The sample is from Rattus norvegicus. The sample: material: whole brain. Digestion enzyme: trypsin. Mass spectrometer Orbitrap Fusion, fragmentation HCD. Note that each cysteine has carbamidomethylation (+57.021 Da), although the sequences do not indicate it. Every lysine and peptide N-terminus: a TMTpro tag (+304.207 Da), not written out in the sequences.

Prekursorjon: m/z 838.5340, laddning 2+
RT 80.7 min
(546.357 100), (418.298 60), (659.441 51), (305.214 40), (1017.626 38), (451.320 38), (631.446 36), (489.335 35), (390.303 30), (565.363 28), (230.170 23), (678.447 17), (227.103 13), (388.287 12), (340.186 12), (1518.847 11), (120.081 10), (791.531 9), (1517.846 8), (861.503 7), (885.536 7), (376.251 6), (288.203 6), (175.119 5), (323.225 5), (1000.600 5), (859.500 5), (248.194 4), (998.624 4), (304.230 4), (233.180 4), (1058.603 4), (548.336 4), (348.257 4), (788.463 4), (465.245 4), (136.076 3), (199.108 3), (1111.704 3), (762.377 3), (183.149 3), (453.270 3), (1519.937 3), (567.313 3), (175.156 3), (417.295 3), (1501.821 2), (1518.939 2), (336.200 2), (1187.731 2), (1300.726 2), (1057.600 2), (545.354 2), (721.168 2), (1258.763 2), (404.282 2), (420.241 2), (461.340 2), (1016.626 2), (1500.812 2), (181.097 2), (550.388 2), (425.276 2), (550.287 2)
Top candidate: LAGIPELLNK - firm, 99%
Modified residues: only the fixed ones | Chemical formula: C65[13C]14H136N14[15N]4O20 | Theoretical neutral mass: 1675.0529 Da | Share of listed intensity explained: 76% | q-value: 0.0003 | Precursor neutral mass: 1675.053 Da | Order taken from the database: P5-E6
Fragment annotation: 199.108 is internal PE-CO, 227.103 is internal PE, 305.214 is cleaved tag, 340.186 is internal IPE, 390.303 is a1, 418.298 is b1, 451.320 is y1, 453.270 is internal IPEL, 461.340 is a2, 489.335 is b2, 546.357 is b3, 548.336 is y2-NH3, 565.363 is y2, 567.313 is internal PELLN, 631.446 is a4, 659.441 is b4, 678.447 is y3, 791.531 is y4, 885.536 is b6, 998.624 is b7, 1000.600 is y6-NH3, 1017.626 is y6, 1111.704 is b8, 1187.731 is y8, 1258.763 is y9